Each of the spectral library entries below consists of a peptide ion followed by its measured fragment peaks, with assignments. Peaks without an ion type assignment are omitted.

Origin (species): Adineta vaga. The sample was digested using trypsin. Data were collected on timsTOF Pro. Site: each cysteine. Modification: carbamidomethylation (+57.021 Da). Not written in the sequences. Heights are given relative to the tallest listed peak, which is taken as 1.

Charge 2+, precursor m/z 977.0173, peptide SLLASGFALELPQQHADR
314.208 [0.19] "b(3)"
361.184 [0.09] "y(3)"
385.245 [0.08] "b(4)"
472.282 [0.08] "b(5)"
498.241 [0.15] "y(4)"
511.293 [0.06] "b(6)-H2O"
529.300 [0.14] "b(6)"
608.292 [0.03] "y(5)-H2O"
626.305 [0.03] "y(5)"
648.369 [0.09] "a(7)"
658.356 [0.16] "b(7)-H2O"
676.366 [0.12] "b(7)"
712.867 [0.05] "y(12)++"
719.409 [0.05] "a(8)"
729.395 [0.10] "b(8)-H2O"
741.375 [0.06] "y(13)++"
747.407 [0.25] "b(8)"
754.361 [0.05] "y(6)"
784.894 [0.11] "y(14)++"
811.898 [0.03] "y(15)-NH3++"
820.415 [0.17] "y(15)++"
834.389 [0.10] "y(7)-NH3"
842.474 [0.03] "b(9)-H2O"
851.411 [1.00] "y(7)"
860.483 [0.10] "b(9)"
867.945 [0.03] "y(16)-H2O++"
876.957 [0.07] "y(16)++"
947.468 [0.03] "y(8)-NH3"
964.495 [0.33] "y(8)"
968.010 [0.10] "p-H2O++"
968.504 [0.17] "p-NH3++"
971.520 [0.09] "b(10)-H2O"
989.530 [0.13] "b(10)"
1093.540 [0.34] "y(9)"
1102.607 [0.07] "b(11)"
1206.622 [0.15] "y(10)"
1277.657 [0.11] "y(11)"
P(correct): 99%

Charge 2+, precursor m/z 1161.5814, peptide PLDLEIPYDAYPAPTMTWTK
356.218 [0.03] "LEI internal"
411.260 [0.02] "a(4)"
434.246 [0.04] "y(3)"
439.254 [0.09] "b(4)"
471.244 [0.05] "LDLE internal"
535.290 [0.02] "y(4)"
540.304 [0.07] "a(5)"
550.292 [0.10] "b(5)-H2O"
568.299 [0.50] "b(5)"
610.255 [0.04] "PYDAY internal"
653.384 [0.05] "a(6)"
663.373 [0.11] "b(6)-H2O"
666.323 [0.04] "y(5)"
681.382 [1.00] "b(6)"
864.434 [0.10] "y(7)"
1032.516 [0.12] "y(9)"
1038.527 [0.02] "b(9)-H2O"
1127.558 [0.03] "b(10)"
1152.557 [0.04] "p-H2O++"
1195.588 [0.03] "y(10)"
1196.593 [0.04] "y(10) 13C"
1266.609 [0.03] "y(11)"
1290.624 [0.03] "b(11)"
1641.767 [0.06] "y(14)"
P(correct): 99%

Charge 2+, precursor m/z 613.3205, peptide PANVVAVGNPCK
283.139 [0.27] "b(3)"
307.142 [0.05] "y(2)"
313.185 [0.06] "NVV internal"
354.215 [0.26] "a(4)"
365.180 [0.04] "b(4)-NH3"
382.210 [0.49] "b(4)"
384.225 [0.06] "ANVV internal"
404.196 [0.41] "y(3)"
464.254 [0.06] "b(5)-NH3"
481.276 [0.28] "b(5)"
501.212 [0.07] "y(4)-NH3"
524.323 [0.03] "a(6)"
535.288 [0.07] "b(6)-NH3"
552.319 [0.17] "b(6)"
558.233 [0.03] "y(5)-NH3"
575.262 [0.69] "y(5)"
604.809 [0.08] "p-NH3++"
623.391 [0.04] "a(7)"
634.360 [0.04] "b(7)-NH3"
651.386 [0.15] "b(7)"
674.330 [0.35] "y(6)"
728.348 [0.03] "y(7)-NH3"
745.367 [1.00] "y(7)"
822.445 [0.03] "b(9)"
827.402 [0.03] "y(8)-NH3"
844.436 [0.88] "y(8)"
943.503 [0.12] "y(9)"
1057.546 [0.31] "y(10)"
1128.588 [0.09] "y(11)"
P(correct): 99%